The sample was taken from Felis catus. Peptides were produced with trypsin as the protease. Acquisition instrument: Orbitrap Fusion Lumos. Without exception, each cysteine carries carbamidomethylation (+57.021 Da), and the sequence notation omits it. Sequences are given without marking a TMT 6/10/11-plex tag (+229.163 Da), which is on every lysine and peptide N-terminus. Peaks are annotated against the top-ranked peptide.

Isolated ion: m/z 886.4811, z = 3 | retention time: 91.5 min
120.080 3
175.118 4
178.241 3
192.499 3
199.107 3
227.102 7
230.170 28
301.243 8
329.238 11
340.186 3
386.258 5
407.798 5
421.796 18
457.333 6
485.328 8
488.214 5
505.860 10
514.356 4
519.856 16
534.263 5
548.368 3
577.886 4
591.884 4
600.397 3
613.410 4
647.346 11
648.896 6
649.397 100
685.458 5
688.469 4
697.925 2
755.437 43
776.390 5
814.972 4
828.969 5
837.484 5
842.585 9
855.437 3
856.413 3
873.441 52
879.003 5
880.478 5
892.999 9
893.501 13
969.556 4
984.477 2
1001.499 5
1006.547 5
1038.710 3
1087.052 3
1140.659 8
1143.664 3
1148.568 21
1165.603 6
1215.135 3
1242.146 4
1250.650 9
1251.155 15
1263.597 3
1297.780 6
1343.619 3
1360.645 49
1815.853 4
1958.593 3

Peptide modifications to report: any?
None.

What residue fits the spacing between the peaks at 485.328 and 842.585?
The spacing of 357.257 matches lysine (K) with a TMT 6/10/11-plex tag, whose residue mass is 357.258.

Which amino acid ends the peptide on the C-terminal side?
Arginine [R].

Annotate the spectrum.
{"120.08": "Imm-F", "175.12": "y1", "199.11": "internal-PE-CO", "227.10": "internal-PE", "230.17": "tag ion", "301.24": "a1", "329.24": "b1", "340.19": "internal-PEL", "386.26": "b2", "421.80": "b4++", "457.33": "a3", "485.33": "b3", "488.21": "internal-PDFQ", "514.36": "internal-GVK", "519.86": "b6++", "534.26": "y6", "548.37": "b7++", "591.88": "b8++", "647.35": "y7", "649.40": "b9++", "697.93": "b10++", "755.44": "b11++", "776.39": "y8", "828.97": "b12++", "842.59": "b4", "855.44": "y9-H2O", "856.41": "y9-NH3", "873.44": "y9", "880.48": "parent-H2O+++", "893.00": "b13++", "893.50": "b13++ isotope", "984.48": "y10-NH3", "1001.50": "y10", "1038.71": "b6", "1087.05": "y19++", "1148.57": "y11", "1263.60": "y12", "1297.78": "b9", "1343.62": "y13-NH3", "1360.65": "y13", "1815.85": "y18"}

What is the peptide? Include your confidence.
VGVKPVGSDPDFQPELSGAGSR
Match confidence: very strong
Other possibilities: none close

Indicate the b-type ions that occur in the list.
b1, b2, b3, b4, b6, b7, b8, b9, b10, b11, b12 and b13.

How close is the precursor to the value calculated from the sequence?
Using the theoretical m/z of 886.4815, one obtains an error of -0.4 ppm.

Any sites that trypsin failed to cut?
None were missed.